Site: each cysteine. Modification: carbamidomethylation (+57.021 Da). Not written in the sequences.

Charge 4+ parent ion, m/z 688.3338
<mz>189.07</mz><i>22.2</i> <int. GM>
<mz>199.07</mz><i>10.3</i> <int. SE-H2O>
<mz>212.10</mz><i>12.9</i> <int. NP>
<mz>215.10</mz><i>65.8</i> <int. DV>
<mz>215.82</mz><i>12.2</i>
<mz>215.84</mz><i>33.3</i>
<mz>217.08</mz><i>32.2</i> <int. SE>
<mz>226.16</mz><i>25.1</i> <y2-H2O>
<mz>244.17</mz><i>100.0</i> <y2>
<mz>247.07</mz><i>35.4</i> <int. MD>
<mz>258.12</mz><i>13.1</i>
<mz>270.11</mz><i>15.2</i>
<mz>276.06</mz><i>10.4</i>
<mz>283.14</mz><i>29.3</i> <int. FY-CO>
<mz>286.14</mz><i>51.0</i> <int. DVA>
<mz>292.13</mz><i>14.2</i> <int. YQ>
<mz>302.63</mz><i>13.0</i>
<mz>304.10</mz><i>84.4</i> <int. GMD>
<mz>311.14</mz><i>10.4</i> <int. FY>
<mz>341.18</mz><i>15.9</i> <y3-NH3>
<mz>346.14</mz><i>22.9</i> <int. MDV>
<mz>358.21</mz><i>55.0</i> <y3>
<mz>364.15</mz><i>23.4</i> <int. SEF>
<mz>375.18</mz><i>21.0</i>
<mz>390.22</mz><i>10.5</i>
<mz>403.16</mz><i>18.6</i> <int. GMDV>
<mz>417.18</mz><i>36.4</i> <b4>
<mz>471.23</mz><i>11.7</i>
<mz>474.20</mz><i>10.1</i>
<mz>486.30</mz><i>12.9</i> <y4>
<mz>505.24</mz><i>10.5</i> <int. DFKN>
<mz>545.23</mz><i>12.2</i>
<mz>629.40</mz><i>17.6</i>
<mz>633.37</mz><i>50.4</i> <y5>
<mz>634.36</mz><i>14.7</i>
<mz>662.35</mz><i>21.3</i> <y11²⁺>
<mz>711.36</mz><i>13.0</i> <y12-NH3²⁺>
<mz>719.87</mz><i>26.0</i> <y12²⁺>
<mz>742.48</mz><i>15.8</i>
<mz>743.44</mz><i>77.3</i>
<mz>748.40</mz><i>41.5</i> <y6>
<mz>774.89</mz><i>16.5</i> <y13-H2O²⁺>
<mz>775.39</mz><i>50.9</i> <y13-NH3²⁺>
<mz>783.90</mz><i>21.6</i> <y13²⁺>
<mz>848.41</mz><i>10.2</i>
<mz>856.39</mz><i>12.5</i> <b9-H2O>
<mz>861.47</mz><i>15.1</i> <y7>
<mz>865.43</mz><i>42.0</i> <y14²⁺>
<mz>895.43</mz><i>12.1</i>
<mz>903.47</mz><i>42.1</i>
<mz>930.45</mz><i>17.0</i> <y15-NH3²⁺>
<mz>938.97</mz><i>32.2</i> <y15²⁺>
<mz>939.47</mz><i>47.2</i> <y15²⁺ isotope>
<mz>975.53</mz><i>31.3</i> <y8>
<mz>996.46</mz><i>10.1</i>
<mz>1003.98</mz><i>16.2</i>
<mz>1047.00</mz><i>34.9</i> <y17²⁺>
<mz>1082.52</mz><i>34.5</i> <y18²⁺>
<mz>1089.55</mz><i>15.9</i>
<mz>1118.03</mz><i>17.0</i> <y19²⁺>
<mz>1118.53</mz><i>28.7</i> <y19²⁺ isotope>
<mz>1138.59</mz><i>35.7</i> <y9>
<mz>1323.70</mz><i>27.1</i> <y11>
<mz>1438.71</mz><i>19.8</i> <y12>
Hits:
- IGMDVAASEFYQDGKYNLDFKNPK, very strong
Molecular formula: C124H184N30O39S
Precursor error: +0.1 ppm
Bonds covered: 17 of 23
From protein: Enolase (EmuJ_000514200, A0A068Y6F2)
Position in protein: 242-265
Organism: Echinococcus multilocularis
Order not fixed by the main ion series: I1-D4, S8-E9, G14-K15, P23-K24

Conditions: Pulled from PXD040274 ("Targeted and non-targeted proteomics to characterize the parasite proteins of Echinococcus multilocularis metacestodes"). The sample is from Echinococcus multilocularis. Recorded for this sample: material: metacestode vesicle tissue; method: nanoLC C18, Q Exactive, data-dependent label-free. Peptides were produced with trypsin as the protease. The technique used to fragment the peptides was HCD.